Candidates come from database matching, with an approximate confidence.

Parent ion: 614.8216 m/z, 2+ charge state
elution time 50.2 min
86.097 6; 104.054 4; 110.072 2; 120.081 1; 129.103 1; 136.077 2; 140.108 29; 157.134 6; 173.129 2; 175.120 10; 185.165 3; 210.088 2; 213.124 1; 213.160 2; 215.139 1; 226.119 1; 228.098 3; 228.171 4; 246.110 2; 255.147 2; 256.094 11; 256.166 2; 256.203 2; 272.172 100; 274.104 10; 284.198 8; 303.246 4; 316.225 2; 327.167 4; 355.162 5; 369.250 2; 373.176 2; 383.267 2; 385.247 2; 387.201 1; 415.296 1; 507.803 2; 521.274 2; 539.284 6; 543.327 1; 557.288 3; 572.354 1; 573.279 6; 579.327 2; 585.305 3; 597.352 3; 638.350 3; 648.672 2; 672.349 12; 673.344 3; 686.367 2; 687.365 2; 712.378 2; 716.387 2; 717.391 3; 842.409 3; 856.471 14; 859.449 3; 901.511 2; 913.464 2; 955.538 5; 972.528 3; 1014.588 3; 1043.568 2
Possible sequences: {"DGTVK(prop)VWDPR": "very likely, 90%"}
Mods: propionylation on K5; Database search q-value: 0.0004; From protein: Dynein axonemal assembly factor 10 (DNAAF10, Q96MX6); Location: 138-147; Protein's organism: Homo sapiens; Observed mass: 1227.629 Da; Residues the ladder does not order: D1-T3
Labelled peaks: 175.120 = y1 +R, 272.172 = y2 +P, 387.201 = y3 +D, 573.279 = y4 +W, 672.349 = y5 +V, 856.471 = y6 +K(prop), 955.538 = y7 +V, 274.104 = b3 +DGT, 373.176 = b4 +V, 255.147 = y2-NH3, 256.094 = b3-H2O, 355.162 = b4-H2O, 539.284 = b5-H2O, 638.350 = b6-H2O, 246.110 = a3, 256.203 = internal-VK(prop)-CO, 284.198 = internal-VK(prop), 383.267 = internal-VK(prop)V, 385.247 = internal-TVK(prop), 585.305 = internal-K(prop)VWD

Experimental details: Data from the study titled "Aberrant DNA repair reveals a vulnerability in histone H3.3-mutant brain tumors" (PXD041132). The sample under study is from Homo sapiens. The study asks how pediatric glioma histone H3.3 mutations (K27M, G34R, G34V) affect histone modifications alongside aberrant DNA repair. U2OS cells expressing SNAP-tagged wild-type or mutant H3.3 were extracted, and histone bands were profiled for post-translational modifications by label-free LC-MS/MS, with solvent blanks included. Sample details: strain: U2OS; material: cells (histone gel bands from total extract). Protease for the digest: trypsin. The fragmentation method was HCD, and the measurements were made on Q Exactive HF.